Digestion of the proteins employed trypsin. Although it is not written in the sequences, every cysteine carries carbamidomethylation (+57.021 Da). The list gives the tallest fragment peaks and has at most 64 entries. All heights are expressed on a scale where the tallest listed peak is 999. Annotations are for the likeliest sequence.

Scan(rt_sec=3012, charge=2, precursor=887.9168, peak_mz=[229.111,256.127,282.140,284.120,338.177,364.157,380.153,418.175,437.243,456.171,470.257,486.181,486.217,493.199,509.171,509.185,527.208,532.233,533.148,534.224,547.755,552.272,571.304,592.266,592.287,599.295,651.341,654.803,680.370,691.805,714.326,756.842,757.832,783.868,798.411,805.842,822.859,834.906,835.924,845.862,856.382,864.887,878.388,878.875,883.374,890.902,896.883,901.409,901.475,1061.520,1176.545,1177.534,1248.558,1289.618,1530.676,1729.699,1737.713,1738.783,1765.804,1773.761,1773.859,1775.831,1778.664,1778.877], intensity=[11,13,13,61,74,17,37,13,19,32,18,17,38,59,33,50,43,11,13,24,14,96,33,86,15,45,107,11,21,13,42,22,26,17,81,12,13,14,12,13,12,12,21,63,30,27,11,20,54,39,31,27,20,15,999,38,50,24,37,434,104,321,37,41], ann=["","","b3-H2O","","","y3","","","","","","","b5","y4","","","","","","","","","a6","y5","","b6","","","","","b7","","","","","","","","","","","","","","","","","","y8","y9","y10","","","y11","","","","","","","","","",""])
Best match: EVADAIDCPLVVEGCK (good)
Modified residues: only the fixed ones
Elemental formula: C74H123N19O27S2
Explained intensity: 13%
Backbone bonds with an ion: 7 of 15
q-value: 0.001
Observed mass: 1773.819 Da
Residues whose order the peaks leave open: E1-A5, P9-V11, G14-K16